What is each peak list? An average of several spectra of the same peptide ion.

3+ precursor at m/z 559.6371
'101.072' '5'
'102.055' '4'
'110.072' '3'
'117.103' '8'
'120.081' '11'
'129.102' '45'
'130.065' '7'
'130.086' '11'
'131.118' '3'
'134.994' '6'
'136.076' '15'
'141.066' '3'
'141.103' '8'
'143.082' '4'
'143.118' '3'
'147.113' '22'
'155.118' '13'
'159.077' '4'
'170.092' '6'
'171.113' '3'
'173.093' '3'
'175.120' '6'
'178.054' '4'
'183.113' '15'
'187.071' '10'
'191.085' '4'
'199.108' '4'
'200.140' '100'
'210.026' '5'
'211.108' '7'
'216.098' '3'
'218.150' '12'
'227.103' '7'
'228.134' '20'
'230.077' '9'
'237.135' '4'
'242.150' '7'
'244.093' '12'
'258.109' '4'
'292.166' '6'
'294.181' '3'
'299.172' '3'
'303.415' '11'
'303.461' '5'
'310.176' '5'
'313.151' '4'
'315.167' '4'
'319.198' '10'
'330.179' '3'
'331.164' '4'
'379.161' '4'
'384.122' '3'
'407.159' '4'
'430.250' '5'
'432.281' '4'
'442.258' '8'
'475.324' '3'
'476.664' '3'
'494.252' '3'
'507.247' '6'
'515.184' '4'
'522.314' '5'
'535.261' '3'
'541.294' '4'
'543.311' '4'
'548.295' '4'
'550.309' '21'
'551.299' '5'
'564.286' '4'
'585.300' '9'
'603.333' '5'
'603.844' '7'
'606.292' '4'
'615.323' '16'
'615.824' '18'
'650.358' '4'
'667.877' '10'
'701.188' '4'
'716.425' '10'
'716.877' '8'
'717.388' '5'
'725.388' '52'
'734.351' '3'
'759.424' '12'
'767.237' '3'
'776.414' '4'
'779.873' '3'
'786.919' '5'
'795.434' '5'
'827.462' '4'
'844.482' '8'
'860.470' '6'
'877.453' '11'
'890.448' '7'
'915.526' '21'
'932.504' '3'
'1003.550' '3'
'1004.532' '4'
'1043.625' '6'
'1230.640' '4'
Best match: NIN[Deamidated]GAYKAQGVQLTAK (99%)
Chemical formula: C73H121N21O24
Bond coverage: 11 of 15
Order not fixed by the main ion series: N1-I2, G4-A5, G10-Q12
Fragment annotation: 101.072: imm(Q), 129.102: y1-H2O, 130.086: y1-NH3, 136.076: imm(Y), 147.113: y1, 173.093: int(TA), 200.140: a2, 211.108: b2-NH3, 218.150: y2, 228.134: b2, 242.150: int(QL), 244.093: int(N[Deamidated]GA), 292.166: int(YK), 315.167: a3, 319.198: y3, 407.159: int(N[Deamidated]GAY), 432.281: y4, 522.314: y10++, 543.311: y5-NH3, 603.844: y11++, 667.877: y13++, 716.425: y7, 716.877: y14-NH3++, 717.388: y14-NH3++ M+1, 725.388: y14++, 827.462: y8-NH3, 844.482: y8, 915.526: y9, 1043.625: y10

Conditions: Organism of origin: Escherichia coli. MS2 fragmentation method: HCD.